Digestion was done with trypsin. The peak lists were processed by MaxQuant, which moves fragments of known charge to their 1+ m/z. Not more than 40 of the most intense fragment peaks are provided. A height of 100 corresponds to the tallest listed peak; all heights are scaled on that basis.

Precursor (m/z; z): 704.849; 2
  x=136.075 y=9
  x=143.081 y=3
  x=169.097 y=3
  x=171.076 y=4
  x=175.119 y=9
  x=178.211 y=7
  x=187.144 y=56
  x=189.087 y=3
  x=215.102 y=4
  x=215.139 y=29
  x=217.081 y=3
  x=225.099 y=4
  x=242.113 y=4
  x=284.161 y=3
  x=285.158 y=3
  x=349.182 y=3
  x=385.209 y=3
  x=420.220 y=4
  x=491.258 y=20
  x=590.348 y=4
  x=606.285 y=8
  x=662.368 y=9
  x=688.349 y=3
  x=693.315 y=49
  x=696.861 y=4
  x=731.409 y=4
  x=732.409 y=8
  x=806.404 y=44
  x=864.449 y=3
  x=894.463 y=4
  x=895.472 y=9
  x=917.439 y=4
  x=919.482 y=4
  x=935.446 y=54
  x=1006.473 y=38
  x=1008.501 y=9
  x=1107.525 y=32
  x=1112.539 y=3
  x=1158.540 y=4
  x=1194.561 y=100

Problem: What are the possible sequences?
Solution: TLSTAELSDAASSR (0.99)

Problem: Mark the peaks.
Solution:
y1	175.12
y3	349.18
y4	420.22
y5	491.26
y6	606.29
y7	693.32
y8	806.40
y9	935.45
y10	1006.47
y11	1107.53
y12	1194.56
b2	215.14
y9-H2O	917.44
b3-H2O	284.16
b4-H2O	385.21
a2	187.14
internal AA	143.08
internal ST-H2O	171.08
internal ST	189.09